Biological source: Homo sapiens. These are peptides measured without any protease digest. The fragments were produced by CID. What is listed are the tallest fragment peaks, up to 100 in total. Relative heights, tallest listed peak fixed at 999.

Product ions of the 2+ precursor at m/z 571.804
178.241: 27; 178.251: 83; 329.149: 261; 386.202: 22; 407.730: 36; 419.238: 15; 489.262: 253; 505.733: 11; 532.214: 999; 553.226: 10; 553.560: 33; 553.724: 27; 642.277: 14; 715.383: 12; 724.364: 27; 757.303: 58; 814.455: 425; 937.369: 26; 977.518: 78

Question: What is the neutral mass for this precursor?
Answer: 1141.593 Da; that is (m/z − 1.00728) times 2.

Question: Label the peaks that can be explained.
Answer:
- y2, 329.149
- b7++, 407.730
- b3, 419.238
- b8++, 489.262
- b6, 715.383
- y6, 724.364
- b7, 814.455
- b8, 977.518

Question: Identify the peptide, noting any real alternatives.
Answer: RVYPQAVYF 99%